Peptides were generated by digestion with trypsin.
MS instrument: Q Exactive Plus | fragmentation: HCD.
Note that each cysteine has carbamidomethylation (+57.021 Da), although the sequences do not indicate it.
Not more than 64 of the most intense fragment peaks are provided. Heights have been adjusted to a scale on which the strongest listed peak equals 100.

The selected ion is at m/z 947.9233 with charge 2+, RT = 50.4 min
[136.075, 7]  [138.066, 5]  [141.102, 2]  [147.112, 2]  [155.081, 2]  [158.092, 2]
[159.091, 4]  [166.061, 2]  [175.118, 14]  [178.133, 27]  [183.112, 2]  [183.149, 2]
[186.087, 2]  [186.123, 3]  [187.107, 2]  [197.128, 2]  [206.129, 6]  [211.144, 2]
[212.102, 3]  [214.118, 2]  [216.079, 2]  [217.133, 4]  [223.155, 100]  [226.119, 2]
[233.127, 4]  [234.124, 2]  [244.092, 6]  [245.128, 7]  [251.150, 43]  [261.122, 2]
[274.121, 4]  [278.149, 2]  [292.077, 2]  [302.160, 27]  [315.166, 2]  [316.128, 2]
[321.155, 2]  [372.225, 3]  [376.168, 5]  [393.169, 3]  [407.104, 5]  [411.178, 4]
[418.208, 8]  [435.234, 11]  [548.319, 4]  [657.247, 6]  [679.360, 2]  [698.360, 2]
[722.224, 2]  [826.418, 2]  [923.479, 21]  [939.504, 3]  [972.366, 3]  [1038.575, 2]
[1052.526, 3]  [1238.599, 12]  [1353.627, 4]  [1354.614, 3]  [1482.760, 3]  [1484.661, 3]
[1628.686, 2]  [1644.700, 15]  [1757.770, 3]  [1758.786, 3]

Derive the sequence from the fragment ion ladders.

Since the precursor at m/z 947.9233 has charge 2+, its neutral mass is 1893.832 Da.

The y ions, taken from the C-terminus, build up from water plus a proton (19.018):
y1 175.118: +156.100 = R
y3 435.234: +260.116 = a mass that would fit L/I + M(+15.99), or P + Y
y4 548.319: +113.085 = L/I
y5 679.360: +131.041 = M
y6 826.418: +147.058 = F
y7 923.479: +97.061 = P
y8 1052.526: +129.047 = E
y9 1238.599: +186.073 = W
y10 1353.627: +115.028 = D
y11 1484.661: +131.034 = M
y12 1644.700: +160.039 = C(+57.02)
y13 1757.770: +113.070 = L/I
Remainder from the last y ion to MH+: 137.07 = H

b series, read from the N-terminus, starting from a proton (1.007):
b2 251.150: +250.143 = a mass that would fit H + L/I
b3 411.178: +160.028 = C(+57.02)
b5 657.247: +246.069 = a mass that would fit D + M
b7 972.366: +315.119 = a mass that would fit E + W

From these steps alone: HLCMDWEPFML[260.116]R. L is written for L/I.

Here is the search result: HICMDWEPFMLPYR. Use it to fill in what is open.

PY accounts for the 260.116 gap (calc. 260.116).
Its calculated mass is 1893.836 Da, and the precursor gives 1893.832.

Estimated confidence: 99%
Fragment annotation:
136.08  immonium Y
158.09  y1-17
159.09  immonium W
175.12  y1
183.15  internal LP-28
211.14  internal LP
217.13  internal PF-28
223.16  a2
233.13  internal PY-28
245.13  internal PF
251.15  b2
261.12  internal PY
274.12  internal IC
292.08  internal CM
316.13  internal WE
321.16  y2-17
376.17  internal PFM
393.17  b3-18
407.10  internal CMD
411.18  b3
418.21  y3-17
435.23  y3
548.32  y4
657.25  b5
679.36  y5
826.42  y6
923.48  y7
972.37  b7
1052.53  y8
1238.60  y9
1353.63  y10
1484.66  y11
1644.70  y12
1757.77  y13
1758.79  y13 iso1